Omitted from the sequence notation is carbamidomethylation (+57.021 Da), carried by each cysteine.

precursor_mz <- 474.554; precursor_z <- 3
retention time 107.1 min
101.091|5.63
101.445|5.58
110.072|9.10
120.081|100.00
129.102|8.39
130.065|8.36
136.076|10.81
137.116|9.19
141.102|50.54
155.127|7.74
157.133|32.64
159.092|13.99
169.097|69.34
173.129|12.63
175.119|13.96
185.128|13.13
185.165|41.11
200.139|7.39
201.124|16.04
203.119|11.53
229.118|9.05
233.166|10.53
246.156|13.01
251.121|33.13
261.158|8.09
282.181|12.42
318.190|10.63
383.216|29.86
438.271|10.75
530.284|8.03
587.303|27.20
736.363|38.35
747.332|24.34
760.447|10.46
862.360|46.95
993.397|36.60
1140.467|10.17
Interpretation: PAIFMDCGFHAR (0.99)
Modifications: only the fixed ones
Calculated mass: 1420.6380 Da
Share of listed intensity explained: 66%
Assignments: imm. H (110.072), imm. F (120.081), a2 (141.102), internal-AI-CO (157.133), b2 (169.097), y1 (175.119), internal-AI (185.128), internal-IF-CO (233.166), y2 (246.156), internal-IF (261.158), b3 (282.181), y3 (383.216), y4 (530.284), y5 (587.303), y6 (747.332), y7 (862.360), y8 (993.397), y9 (1140.467)

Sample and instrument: The sample analysed here came from Homo sapiens. Proteolytic enzyme: trypsin. The method of fragmentation was HCD.